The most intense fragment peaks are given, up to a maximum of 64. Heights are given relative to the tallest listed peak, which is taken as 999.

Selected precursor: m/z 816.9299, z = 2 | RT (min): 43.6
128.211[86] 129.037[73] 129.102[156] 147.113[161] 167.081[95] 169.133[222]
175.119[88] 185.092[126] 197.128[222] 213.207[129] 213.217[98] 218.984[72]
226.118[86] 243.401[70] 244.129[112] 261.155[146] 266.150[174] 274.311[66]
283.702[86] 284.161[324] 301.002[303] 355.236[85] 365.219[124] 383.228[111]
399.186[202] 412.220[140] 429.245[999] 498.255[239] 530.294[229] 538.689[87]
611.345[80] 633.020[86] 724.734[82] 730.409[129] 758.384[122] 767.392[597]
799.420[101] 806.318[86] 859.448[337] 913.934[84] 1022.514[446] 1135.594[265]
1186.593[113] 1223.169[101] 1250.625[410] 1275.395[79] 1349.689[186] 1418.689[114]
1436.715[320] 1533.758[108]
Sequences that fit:
* VPSVDLYEK[+72.0211]TPANK (prob. 0.90)
Modified residues: lactylation on K9
Formula: C73H117N17O25
Theoretical neutral mass: 1631.8407 Da
Mass error: +2.8 ppm
Backbone bonds with an ion: 12 of 13
Marked peaks:
y1-H2O: 129.102
y1: 147.113
internal PS-H2O: 167.081
a2: 169.133
internal PS: 185.092
b2: 197.128
y2-NH3: 244.129
y2: 261.155
b3-H2O: 266.150
b3: 284.161
a4: 355.236
b4-H2O: 365.219
b4: 383.228
internal PSVD: 399.186
y4-NH3: 412.220
y4: 429.245
b5: 498.255
y5: 530.294
b6: 611.345
y6: 730.409
y13-H2O++: 758.384
y13++: 767.392
y7: 859.448
y8: 1022.514
y9: 1135.594
b10-H2O: 1186.593
y10: 1250.625
y11: 1349.689
y12: 1436.715

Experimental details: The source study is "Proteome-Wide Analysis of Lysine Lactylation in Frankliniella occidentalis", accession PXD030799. The sample was taken from Frankliniella sp. BIOUG14947-G11. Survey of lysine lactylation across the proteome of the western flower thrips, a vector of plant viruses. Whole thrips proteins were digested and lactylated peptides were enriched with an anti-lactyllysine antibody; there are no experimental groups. Proteins were cut into peptides with trypsin. Spectra were acquired by HCD fragmentation; the instrument was Q Exactive HF.